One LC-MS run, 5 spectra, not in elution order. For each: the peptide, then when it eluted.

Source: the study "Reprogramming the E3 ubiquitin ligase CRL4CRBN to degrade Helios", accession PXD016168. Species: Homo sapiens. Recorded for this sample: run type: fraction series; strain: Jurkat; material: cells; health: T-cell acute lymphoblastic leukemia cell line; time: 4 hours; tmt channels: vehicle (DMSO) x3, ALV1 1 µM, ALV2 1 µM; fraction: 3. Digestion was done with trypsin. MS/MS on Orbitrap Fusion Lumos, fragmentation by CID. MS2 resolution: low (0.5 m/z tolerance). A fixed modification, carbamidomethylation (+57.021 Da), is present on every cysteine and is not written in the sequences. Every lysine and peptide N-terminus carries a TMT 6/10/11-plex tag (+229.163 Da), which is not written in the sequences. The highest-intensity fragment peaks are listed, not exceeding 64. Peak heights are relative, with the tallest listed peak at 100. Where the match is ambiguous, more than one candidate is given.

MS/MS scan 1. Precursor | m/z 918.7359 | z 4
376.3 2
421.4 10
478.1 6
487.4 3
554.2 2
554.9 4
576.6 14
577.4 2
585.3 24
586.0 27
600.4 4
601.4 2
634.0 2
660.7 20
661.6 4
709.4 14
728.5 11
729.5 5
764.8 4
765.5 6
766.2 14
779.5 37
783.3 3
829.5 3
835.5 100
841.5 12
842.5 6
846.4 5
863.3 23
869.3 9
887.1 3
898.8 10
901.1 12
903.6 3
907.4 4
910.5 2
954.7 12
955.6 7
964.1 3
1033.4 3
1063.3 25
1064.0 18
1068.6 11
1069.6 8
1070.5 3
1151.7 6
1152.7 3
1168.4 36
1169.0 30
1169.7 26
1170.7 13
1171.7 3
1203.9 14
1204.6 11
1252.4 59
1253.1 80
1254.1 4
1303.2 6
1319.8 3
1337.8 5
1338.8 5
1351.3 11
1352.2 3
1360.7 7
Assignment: VTGIQLLNTPAPLPTSCNPSDM[Oxidation]SHGYVTVK, probability 99%
Ions assigned: [(376.3, "y_1"), (421.4, "b_6(2+)"), (487.4, "b_3"), (576.6, "y_3 or b_9-H2O(2+)"), (585.3, "b_9(2+)"), (600.4, "b_4"), (601.4, "b_4+i"), (728.5, "b_5"), (729.5, "b_5+i"), (779.5, "y_19(3+)"), (835.5, "y_21(3+)"), (841.5, "b_6"), (842.5, "b_6+i"), (954.7, "b_7"), (955.6, "b_7+i"), (964.1, "y_15(2+)"), (1063.3, "y_17(2+)"), (1068.6, "b_8"), (1069.6, "b_8+i"), (1151.7, "b_9-H2O"), (1168.4, "y_19(2+)"), (1169.7, "b_9"), (1170.7, "b_9+i"), (1203.9, "b_21(2+) or y_20(2+)"), (1252.4, "y_21(2+)"), (1319.8, "b_11-H2O"), (1337.8, "b_11"), (1338.8, "b_11+i")]
Elution time: 166.2 minutes

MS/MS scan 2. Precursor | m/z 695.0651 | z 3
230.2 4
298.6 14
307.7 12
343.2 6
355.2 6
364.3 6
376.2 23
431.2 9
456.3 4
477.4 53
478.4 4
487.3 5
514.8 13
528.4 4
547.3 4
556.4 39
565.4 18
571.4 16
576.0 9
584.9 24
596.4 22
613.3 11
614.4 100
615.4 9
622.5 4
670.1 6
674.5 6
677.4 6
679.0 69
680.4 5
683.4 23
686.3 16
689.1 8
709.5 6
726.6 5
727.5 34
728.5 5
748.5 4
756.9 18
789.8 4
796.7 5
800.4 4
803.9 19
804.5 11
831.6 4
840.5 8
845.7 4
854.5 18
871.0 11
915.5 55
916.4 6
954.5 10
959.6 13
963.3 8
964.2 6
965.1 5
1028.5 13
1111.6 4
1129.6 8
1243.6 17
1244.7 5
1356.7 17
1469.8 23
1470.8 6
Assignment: ILDDGGDLTNLIHTK, probability 99%
Ions assigned: [(307.7, "y_3(2+)"), (343.2, "b_1"), (364.3, "y_4(2+)"), (376.2, "y_1"), (456.3, "b_2"), (477.4, "y_2"), (478.4, "y_2+i"), (514.8, "b_8(2+)"), (528.4, "y_7(2+)"), (556.4, "b_9-H2O(2+)"), (565.4, "b_9(2+)"), (571.4, "b_3"), (576.0, "y_8-H2O(2+)"), (584.9, "y_8(2+)"), (596.4, "y_3-H2O"), (613.3, "b_10-H2O(2+)"), (614.4, "y_3"), (615.4, "y_3+i"), (622.5, "b_10(2+)"), (670.1, "b_11-H2O(2+)"), (679.0, "b_11(2+)"), (686.3, "b_4"), (689.1, "p-H2O(3+)"), (709.5, "y_4-H2O"), (726.6, "b_12-H2O(2+)"), (727.5, "y_4"), (728.5, "y_4+i"), (756.9, "y_12(2+)"), (800.4, "b_6"), (803.9, "b_13(2+)"), (840.5, "y_5"), (854.5, "b_14(2+)"), (871.0, "y_14(2+)"), (915.5, "b_7"), (916.4, "b_7+i"), (954.5, "y_6"), (1028.5, "b_8"), (1111.6, "b_9-H2O"), (1129.6, "b_9"), (1243.6, "b_10"), (1244.7, "b_10+i"), (1356.7, "b_11"), (1469.8, "b_12"), (1470.8, "b_12+i")]
Elution time: 145.0 minutes

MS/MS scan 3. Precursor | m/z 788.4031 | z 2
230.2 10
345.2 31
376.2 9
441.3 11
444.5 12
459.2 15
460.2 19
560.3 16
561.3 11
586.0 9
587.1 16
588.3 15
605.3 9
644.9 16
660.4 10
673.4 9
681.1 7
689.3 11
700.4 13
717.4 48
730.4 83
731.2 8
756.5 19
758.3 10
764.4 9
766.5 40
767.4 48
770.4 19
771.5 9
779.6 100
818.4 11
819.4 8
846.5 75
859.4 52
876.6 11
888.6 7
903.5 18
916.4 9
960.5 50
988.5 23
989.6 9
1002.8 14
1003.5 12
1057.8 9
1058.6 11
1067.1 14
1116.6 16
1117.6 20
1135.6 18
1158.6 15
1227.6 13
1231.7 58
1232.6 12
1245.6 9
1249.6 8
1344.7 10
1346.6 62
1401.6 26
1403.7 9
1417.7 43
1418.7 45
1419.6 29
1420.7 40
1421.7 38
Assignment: PNFEEGGPTSVGR, probability 99%
Ions assigned: [(441.3, "b_2"), (560.3, "a_3"), (588.3, "b_3"), (673.4, "y_7"), (689.3, "a_4"), (700.4, "b_4-NH3"), (717.4, "b_4"), (730.4, "y_8"), (731.2, "y_8+i"), (779.6, "p-H2O(2+)"), (818.4, "a_5"), (846.5, "b_5"), (859.4, "y_9"), (903.5, "b_6"), (960.5, "b_7"), (988.5, "y_10"), (989.6, "y_10+i"), (1135.6, "y_11"), (1158.6, "b_9"), (1227.6, "b_10-H2O"), (1245.6, "b_10"), (1249.6, "y_12"), (1344.7, "b_11"), (1401.6, "b_12")]
Elution time: 38.6 minutes

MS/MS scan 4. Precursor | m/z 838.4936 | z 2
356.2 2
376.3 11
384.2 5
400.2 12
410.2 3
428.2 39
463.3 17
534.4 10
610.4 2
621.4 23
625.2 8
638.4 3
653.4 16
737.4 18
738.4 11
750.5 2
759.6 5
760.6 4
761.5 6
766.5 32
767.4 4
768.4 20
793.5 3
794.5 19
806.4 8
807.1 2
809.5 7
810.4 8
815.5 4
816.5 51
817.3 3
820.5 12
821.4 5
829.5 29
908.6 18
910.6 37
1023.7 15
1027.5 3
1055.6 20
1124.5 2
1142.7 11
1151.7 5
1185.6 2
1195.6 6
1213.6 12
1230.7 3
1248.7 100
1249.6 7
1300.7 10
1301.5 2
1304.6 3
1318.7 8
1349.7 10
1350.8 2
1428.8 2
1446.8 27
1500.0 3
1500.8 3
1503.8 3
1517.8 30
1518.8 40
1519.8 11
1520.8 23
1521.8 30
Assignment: PTPQLAAFSASK, probability 99%
Ions assigned: [(376.3, "y_1"), (400.2, "a_2"), (410.2, "b_2-H2O"), (428.2, "b_2"), (463.3, "y_2"), (534.4, "y_3"), (621.4, "y_4"), (653.4, "b_4"), (750.5, "y_5-H2O"), (766.5, "b_5"), (767.4, "b_5+i"), (768.4, "y_5"), (809.5, "a_6"), (820.5, "b_6-NH3"), (829.5, "p-H2O(2+)"), (908.6, "b_7"), (910.6, "y_7"), (1023.7, "y_8"), (1027.5, "a_8"), (1055.6, "b_8"), (1124.5, "b_9-H2O"), (1142.7, "b_9"), (1151.7, "y_9"), (1185.6, "a_10"), (1195.6, "b_10-H2O"), (1213.6, "b_10"), (1230.7, "y_10-H2O"), (1248.7, "y_10"), (1249.6, "y_10+i"), (1300.7, "b_11"), (1301.5, "b_11+i"), (1349.7, "y_11"), (1350.8, "y_11+i")]
Elution time: 102.7 minutes

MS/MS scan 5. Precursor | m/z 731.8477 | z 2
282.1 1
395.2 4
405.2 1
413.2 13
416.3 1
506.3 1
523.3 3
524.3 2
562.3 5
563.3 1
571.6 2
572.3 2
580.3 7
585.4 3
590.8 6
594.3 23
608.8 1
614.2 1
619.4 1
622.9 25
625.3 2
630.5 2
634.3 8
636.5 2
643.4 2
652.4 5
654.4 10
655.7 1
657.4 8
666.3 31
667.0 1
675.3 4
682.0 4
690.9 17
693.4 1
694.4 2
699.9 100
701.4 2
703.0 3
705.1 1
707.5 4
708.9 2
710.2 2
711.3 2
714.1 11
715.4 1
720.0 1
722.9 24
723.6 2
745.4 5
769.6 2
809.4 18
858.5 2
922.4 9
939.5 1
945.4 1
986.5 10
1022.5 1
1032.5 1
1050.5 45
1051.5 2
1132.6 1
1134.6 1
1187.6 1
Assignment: GEM[Oxidation]MDLQHGSL, probability 95%
Ions assigned: [(395.2, "y_4-H2O"), (413.2, "y_4"), (523.3, "y_5-H2O"), (594.3, "b_8(2+)"), (622.9, "b_9(2+)"), (654.4, "y_6"), (657.4, "b_10-H2O(2+)"), (666.3, "a_4 or b_10(2+)"), (722.9, "p-H2O(2+)"), (809.4, "b_5"), (922.4, "b_6"), (1050.5, "b_7"), (1051.5, "b_7+i")]
Elution time: 44.3 minutes